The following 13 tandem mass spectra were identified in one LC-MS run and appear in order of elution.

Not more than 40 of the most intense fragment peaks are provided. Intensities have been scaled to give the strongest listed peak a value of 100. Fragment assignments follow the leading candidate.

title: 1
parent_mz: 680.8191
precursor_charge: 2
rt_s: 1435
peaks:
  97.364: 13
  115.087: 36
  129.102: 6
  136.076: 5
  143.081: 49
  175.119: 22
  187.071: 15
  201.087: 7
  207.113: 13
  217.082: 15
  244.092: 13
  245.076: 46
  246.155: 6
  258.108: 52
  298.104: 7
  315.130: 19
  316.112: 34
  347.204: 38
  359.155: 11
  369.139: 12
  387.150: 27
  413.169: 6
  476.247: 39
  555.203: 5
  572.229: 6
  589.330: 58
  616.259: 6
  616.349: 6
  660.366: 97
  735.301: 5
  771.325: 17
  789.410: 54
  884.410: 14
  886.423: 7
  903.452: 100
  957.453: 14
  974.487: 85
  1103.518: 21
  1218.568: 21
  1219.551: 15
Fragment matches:
m/z 175.119: y1
m/z 246.155: y2
m/z 347.204: y3
m/z 476.247: y4
m/z 589.330: y5
m/z 660.366: y6
m/z 789.410: y7
m/z 903.452: y8
m/z 974.487: y9
m/z 1218.568: y11
m/z 143.081: b2
m/z 258.108: b3
m/z 387.150: b4
m/z 572.229: b6
m/z 886.423: y8-NH3
m/z 957.453: y9-NH3
m/z 369.139: b4-H2O
m/z 555.203: b6-NH3
m/z 115.087: a2
m/z 359.155: a4
m/z 187.071: int. AD
m/z 201.087: int. EA
m/z 217.082: int. DE-CO
m/z 244.092: int. NE
m/z 245.076: int. DE
m/z 298.104: int. ADE-H2O
m/z 315.130: int. EAN
m/z 316.112: int. ADE
Top hit: AADEANEALETAR
Est. probability: 99%

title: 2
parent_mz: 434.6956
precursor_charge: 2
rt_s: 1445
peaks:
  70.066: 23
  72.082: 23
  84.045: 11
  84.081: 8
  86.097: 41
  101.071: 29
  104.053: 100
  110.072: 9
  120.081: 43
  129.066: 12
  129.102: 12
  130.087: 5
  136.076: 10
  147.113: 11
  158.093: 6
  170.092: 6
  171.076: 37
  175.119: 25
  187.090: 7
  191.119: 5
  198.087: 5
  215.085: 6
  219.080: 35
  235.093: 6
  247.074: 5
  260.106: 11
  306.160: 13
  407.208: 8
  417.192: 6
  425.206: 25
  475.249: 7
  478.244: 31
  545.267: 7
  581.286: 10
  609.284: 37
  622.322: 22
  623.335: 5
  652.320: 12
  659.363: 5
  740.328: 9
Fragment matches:
m/z 175.119: y1
m/z 306.160: y2
m/z 407.208: y3
m/z 478.244: y4
m/z 609.284: y5
m/z 740.328: y6
m/z 129.066: b2
m/z 260.106: b3
m/z 158.093: y1-NH3
m/z 101.071: a2
m/z 104.053: Imm-M
Top hit: GAMMATMR
Est. probability: 99%

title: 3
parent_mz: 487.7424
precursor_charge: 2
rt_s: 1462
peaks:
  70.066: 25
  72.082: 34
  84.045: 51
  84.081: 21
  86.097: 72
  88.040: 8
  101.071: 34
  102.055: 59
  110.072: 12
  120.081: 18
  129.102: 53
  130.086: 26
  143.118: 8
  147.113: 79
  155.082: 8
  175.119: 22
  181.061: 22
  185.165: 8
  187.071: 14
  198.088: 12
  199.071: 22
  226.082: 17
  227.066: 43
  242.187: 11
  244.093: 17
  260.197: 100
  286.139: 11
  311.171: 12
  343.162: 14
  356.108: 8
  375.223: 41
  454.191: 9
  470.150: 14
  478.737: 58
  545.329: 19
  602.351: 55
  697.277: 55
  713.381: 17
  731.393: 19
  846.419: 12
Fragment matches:
m/z 147.113: y1
m/z 260.197: y2
m/z 375.223: y3
m/z 545.329: y5
m/z 602.351: y6
m/z 731.393: y7
m/z 846.419: y8
m/z 244.093: b2
m/z 129.102: y1-H2O
m/z 130.086: y1-NH3
m/z 242.187: y2-H2O
m/z 713.381: y7-H2O
m/z 226.082: b2-H2O
m/z 227.066: b2-NH3
m/z 356.108: b3-NH3
m/z 470.150: b5-NH3
m/z 697.277: b7-H2O
m/z 101.071: a1
m/z 478.737: prec-H2O++
m/z 187.071: int. EG
m/z 286.139: int. GID
m/z 343.162: int. GGID
m/z 84.045: Imm-E-H2O
m/z 84.081: Imm-K-NH3
m/z 86.097: Imm-L/I
m/z 88.040: Imm-D
m/z 102.055: Imm-E
Top hit: QDEGGIDLK
Est. probability: 99%

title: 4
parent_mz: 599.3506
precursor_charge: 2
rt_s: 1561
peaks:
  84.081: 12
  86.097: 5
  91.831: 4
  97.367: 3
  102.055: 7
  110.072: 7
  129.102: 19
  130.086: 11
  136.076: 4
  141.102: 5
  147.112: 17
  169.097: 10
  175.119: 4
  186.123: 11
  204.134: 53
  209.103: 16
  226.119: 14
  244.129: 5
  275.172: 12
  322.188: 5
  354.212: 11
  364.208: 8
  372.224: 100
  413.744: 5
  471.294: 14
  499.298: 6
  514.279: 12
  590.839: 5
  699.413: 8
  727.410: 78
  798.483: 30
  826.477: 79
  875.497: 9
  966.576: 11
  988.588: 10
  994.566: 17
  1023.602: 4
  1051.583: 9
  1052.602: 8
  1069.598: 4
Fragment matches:
m/z 147.112: y1
m/z 204.134: y2
m/z 275.172: y3
m/z 372.224: y4
m/z 471.294: y5
m/z 499.298: b5
m/z 727.410: b7
m/z 364.208: b7++
m/z 826.477: b8
m/z 413.744: b8++
m/z 994.566: b10
m/z 1051.583: b11
m/z 129.102: y1-H2O
m/z 130.086: y1-NH3
m/z 186.123: y2-H2O
m/z 354.212: y4-H2O
m/z 699.413: a7
m/z 798.483: a8
m/z 966.576: a10
m/z 590.839: prec-NH3++
m/z 141.102: int. PA-CO
m/z 169.097: int. PA
m/z 226.119: int. PAG
m/z 84.081: Imm-K-NH3
m/z 86.097: Imm-L/I
m/z 102.055: Imm-E
Top hit: RTGAIVEVPAGK
Est. probability: 99%

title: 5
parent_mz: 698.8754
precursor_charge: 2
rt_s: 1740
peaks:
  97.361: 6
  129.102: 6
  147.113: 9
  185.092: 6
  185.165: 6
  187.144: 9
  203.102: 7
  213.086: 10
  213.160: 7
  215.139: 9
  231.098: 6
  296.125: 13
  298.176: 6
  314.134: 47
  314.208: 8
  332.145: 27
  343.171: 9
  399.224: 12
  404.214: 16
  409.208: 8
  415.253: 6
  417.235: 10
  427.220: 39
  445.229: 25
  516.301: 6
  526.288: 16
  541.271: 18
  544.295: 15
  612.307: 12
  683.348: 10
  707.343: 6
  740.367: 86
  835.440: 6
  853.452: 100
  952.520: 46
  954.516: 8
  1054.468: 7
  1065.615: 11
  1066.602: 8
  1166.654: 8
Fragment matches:
m/z 147.113: y1
m/z 404.214: y4
m/z 541.271: y5
m/z 612.307: y6
m/z 683.348: y7
m/z 740.367: y8
m/z 853.452: y9
m/z 952.520: y10
m/z 1166.654: y12
m/z 231.098: b2
m/z 332.145: b3
m/z 445.229: b4
m/z 544.295: b5
m/z 129.102: y1-H2O
m/z 835.440: y9-H2O
m/z 213.086: b2-H2O
m/z 314.134: b3-H2O
m/z 427.220: b4-H2O
m/z 526.288: b5-H2O
m/z 203.102: a2
m/z 417.235: a4
m/z 516.301: a5
m/z 185.165: int. LV-CO
m/z 187.144: int. TL-CO
m/z 213.160: int. LV
m/z 215.139: int. TL
m/z 314.208: int. TLV
m/z 415.253: int. TTLV
Top hit: ETTLVIGAAHGAEK
Est. probability: 99%

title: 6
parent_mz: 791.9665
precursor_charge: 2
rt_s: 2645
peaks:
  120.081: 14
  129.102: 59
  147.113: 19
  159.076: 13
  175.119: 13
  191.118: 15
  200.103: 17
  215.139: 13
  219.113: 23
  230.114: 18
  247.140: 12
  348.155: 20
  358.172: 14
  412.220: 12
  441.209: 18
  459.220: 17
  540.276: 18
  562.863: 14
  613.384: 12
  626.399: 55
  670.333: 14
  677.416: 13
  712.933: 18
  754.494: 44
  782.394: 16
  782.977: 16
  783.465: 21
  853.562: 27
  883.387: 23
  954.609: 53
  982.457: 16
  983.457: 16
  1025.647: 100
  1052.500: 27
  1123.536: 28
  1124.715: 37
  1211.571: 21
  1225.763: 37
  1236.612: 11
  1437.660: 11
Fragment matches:
m/z 175.119: y1
m/z 626.399: y5
m/z 754.494: y6
m/z 853.562: y7
m/z 954.609: y8
m/z 1025.647: y9
m/z 1124.715: y10
m/z 562.863: y10++
m/z 1225.763: y11
m/z 613.384: y11++
m/z 677.416: y12++
m/z 712.933: y13++
m/z 159.076: b2
m/z 230.114: b3
m/z 358.172: b4
m/z 459.220: b5
m/z 441.209: b5-H2O
m/z 540.276: b6-H2O
m/z 200.103: int. AQ
Top hit: SAAQTVATVKPLQIR
Est. probability: 99%

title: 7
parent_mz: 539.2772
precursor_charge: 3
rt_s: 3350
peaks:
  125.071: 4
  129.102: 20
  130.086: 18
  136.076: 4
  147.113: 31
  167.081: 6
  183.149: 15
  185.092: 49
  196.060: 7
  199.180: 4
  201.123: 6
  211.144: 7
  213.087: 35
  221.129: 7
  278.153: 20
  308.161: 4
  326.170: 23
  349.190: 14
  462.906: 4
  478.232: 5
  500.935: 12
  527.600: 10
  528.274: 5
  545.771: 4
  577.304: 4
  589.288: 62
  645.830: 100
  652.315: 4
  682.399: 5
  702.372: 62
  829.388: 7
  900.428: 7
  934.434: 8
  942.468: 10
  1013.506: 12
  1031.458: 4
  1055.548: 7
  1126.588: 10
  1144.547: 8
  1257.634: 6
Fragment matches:
m/z 147.113: y1
m/z 278.153: y2
m/z 349.190: y3
m/z 478.232: y4
m/z 577.304: y5
m/z 934.434: y8
m/z 545.771: y9++
m/z 589.288: y10++
m/z 645.830: y11++
m/z 702.372: y12++
m/z 500.935: y13+++
m/z 213.087: b2
m/z 326.170: b3
m/z 129.102: y1-H2O
m/z 130.086: y1-NH3
m/z 308.161: b3-H2O
m/z 185.092: a2
m/z 183.149: int. PL-CO
m/z 201.123: int. LS
m/z 211.144: int. PL
Top hit: DPLLSRPEMVEAMK
Est. probability: 99%

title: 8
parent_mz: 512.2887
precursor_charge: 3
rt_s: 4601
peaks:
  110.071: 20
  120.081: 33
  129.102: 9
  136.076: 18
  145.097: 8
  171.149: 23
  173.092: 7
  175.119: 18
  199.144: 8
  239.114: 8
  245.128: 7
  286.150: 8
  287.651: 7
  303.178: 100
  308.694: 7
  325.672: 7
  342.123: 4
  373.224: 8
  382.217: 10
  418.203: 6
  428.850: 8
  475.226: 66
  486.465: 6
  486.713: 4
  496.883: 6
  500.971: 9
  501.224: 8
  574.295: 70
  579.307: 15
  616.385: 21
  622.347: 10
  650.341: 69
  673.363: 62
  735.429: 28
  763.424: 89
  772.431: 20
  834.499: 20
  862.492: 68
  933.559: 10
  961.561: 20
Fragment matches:
m/z 175.119: y1
m/z 303.178: y2
m/z 418.203: y3
m/z 475.226: y4
m/z 574.295: y5
m/z 287.651: y5++
m/z 673.363: y6
m/z 772.431: y7
m/z 579.307: b5
m/z 650.341: b6
m/z 325.672: b6++
m/z 763.424: b7
m/z 382.217: b7++
m/z 862.492: b8
m/z 961.561: b9
m/z 286.150: y2-NH3
m/z 622.347: a6
m/z 735.429: a7
m/z 834.499: a8
m/z 171.149: int. VV-CO
m/z 199.144: int. VV
m/z 120.081: Imm-F
Top hit: RFGFAALVVVGDQR
Est. probability: 99%

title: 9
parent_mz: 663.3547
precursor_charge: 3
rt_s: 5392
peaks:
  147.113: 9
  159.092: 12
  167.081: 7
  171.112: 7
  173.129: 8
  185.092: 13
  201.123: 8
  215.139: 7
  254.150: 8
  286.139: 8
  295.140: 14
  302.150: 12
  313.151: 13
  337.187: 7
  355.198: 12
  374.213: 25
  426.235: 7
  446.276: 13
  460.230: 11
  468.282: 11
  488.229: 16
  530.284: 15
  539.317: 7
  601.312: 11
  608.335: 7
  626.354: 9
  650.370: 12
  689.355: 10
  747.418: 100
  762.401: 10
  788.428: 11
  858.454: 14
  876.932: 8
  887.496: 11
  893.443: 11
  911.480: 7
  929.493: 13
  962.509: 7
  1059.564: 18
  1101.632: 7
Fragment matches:
m/z 147.113: y1
m/z 446.276: y3
m/z 650.370: y5
m/z 747.418: y6
m/z 374.213: y6++
m/z 962.509: y8
m/z 1059.564: y9
m/z 530.284: y9++
m/z 171.112: b2
m/z 929.493: b10
m/z 858.454: y7-NH3
m/z 254.150: b3-H2O
m/z 355.198: b4-H2O
m/z 468.282: b5-H2O
m/z 539.317: b6-H2O
m/z 626.354: b7-H2O
m/z 911.480: b10-H2O
m/z 167.081: int. PS-H2O
m/z 173.129: int. SL-CO
m/z 185.092: int. PS
m/z 201.123: int. SL
m/z 215.139: int. TI
m/z 286.139: int. LGD
m/z 295.140: int. PSQ-H2O
m/z 302.150: int. PGF
m/z 313.151: int. PSQ
m/z 488.229: int. PGFW
m/z 601.312: int. PGFWI
m/z 159.092: Imm-W
Top hit: LGTTIASLGDPSQPGFWIK
Est. probability: 90%

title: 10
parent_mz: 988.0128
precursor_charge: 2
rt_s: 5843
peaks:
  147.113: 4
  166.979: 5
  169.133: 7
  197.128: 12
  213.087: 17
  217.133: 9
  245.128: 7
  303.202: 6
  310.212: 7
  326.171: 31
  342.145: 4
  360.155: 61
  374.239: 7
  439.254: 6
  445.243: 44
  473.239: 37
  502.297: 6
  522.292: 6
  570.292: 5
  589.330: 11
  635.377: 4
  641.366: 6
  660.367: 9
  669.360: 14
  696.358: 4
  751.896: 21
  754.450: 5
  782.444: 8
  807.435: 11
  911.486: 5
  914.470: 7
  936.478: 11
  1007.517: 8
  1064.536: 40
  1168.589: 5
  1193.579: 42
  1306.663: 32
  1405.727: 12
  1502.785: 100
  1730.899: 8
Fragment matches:
m/z 147.113: y1
m/z 303.202: y3
m/z 374.239: y4
m/z 502.297: y6
m/z 589.330: y7
m/z 660.367: y8
m/z 807.435: y9
m/z 936.478: y10
m/z 1007.517: y11
m/z 1064.536: y12
m/z 1193.579: y13
m/z 1306.663: y14
m/z 1405.727: y15
m/z 1502.785: y16
m/z 751.896: y16++
m/z 1730.899: y18
m/z 914.470: y19++
m/z 245.128: b2
m/z 360.155: b3
m/z 473.239: b4
m/z 570.292: b5
m/z 669.360: b6
m/z 782.444: b7
m/z 911.486: b8
m/z 1168.589: b11
m/z 342.145: b3-H2O
m/z 217.133: a2
m/z 445.243: a4
m/z 641.366: a6
m/z 754.450: a7
m/z 169.133: int. PV-CO
m/z 197.128: int. PV
m/z 213.087: int. PD
m/z 310.212: int. LPV
m/z 326.171: int. PDL
m/z 439.254: int. PVIE
m/z 522.292: int. PDLPV
m/z 635.377: int. PDLPVI
Top hit: FPDLPVIEGAEFASGAAGVK
Est. probability: 99%

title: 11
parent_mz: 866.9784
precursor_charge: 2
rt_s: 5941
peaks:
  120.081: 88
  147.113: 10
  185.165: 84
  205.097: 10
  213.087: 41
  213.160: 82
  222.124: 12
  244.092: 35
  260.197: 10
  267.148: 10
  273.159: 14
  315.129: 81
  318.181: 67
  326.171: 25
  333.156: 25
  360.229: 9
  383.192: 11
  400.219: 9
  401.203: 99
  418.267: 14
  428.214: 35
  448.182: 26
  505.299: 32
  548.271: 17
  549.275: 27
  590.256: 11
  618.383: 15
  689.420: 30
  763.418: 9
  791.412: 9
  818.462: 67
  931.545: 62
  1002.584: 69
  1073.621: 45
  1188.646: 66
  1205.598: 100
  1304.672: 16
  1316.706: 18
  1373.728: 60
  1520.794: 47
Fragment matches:
m/z 147.113: y1
m/z 260.197: y2
m/z 418.267: y4
m/z 505.299: y5
m/z 618.383: y6
m/z 689.420: y7
m/z 818.462: y8
m/z 931.545: y9
m/z 1002.584: y10
m/z 1073.621: y11
m/z 1188.646: y12
m/z 1316.706: y13
m/z 1373.728: y14
m/z 1520.794: y15
m/z 213.160: b2
m/z 360.229: b3
m/z 185.165: a2
m/z 205.097: int. FG
m/z 244.092: int. QD
m/z 315.129: int. QDA
m/z 333.156: int. FGQ
m/z 401.203: int. EALS
m/z 448.182: int. FGQD
m/z 120.081: Imm-F
Top hit: LVFGQDAAIEALSSAIK
Est. probability: 99%

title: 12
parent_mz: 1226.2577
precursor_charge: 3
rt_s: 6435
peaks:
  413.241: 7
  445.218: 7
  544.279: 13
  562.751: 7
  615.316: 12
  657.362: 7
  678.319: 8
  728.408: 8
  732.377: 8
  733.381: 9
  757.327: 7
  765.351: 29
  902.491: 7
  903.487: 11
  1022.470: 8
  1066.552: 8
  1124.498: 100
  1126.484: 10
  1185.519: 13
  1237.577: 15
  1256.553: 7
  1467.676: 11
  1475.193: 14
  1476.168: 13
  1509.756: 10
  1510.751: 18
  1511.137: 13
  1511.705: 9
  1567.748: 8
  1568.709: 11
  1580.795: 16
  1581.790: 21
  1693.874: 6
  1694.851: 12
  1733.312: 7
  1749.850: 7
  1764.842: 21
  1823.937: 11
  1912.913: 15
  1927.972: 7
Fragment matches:
m/z 678.319: y5
m/z 765.351: y6
m/z 1124.498: y9
m/z 562.751: y9++
m/z 1237.577: y10
m/z 1467.676: y12
m/z 1568.709: y13
m/z 1764.842: y15
m/z 1475.193: y25++
m/z 413.241: b4
m/z 544.279: b5
m/z 657.362: b6
m/z 1749.850: b16
m/z 1912.913: b17
Top hit: IVAEMLAPDVIEHAMEYPVTTEIPFDSPEYNR
Est. probability: 90%

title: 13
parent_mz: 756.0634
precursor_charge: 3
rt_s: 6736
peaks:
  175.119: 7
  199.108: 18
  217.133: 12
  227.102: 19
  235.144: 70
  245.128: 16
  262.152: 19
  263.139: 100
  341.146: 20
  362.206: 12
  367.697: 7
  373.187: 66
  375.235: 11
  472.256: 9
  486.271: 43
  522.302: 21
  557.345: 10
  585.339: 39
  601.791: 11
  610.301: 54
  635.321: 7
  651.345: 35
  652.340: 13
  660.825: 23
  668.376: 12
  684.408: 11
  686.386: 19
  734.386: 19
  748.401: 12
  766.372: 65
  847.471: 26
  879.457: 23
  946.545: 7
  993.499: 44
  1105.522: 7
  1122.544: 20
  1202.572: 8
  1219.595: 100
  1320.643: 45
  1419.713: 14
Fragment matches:
m/z 175.119: y1
m/z 262.152: y2
m/z 375.235: y3
m/z 522.302: y4
m/z 651.345: y5
m/z 766.372: y6
m/z 879.457: y7
m/z 993.499: y8
m/z 1122.544: y9
m/z 1219.595: y10
m/z 610.301: y10++
m/z 1320.643: y11
m/z 660.825: y11++
m/z 1419.713: y12
m/z 263.139: b2
m/z 362.206: b3
m/z 734.386: b6
m/z 847.471: b7
m/z 946.545: b8
m/z 1105.522: y9-NH3
m/z 1202.572: y10-NH3
m/z 601.791: y10-NH3++
m/z 245.128: b2-H2O
m/z 235.144: a2
m/z 199.108: int. TP
m/z 227.102: int. PE
m/z 341.146: int. PEN
m/z 373.187: int. PFQ
m/z 472.256: int. VPFQ
m/z 486.271: int. PFQL
m/z 585.339: int. PFQLV
m/z 686.386: int. PFQLVT
Top hit: VYVPFQLVTPENLDEFLSR
Est. probability: 99%

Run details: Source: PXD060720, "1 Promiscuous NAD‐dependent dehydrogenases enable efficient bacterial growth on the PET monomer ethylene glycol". The biological material was derived from Paracoccus denitrificans SD1. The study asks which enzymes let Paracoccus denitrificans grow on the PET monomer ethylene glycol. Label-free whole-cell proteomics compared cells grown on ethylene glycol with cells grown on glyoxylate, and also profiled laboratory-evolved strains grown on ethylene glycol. Cell pellets lysed in detergent with heat and sonication, reduced (TCEP), alkylated (iodoacetamide), SP3 cleanup and tryptic digest, C18 desalting; nanoLC C18 reversed-phase, Orbitrap, data-independent acquisition. Sample conditions: material: cells. Proteolytic enzyme: trypsin. For these measurements the instrument was Orbitrap Exploris 480 and fragmentation was done by HCD.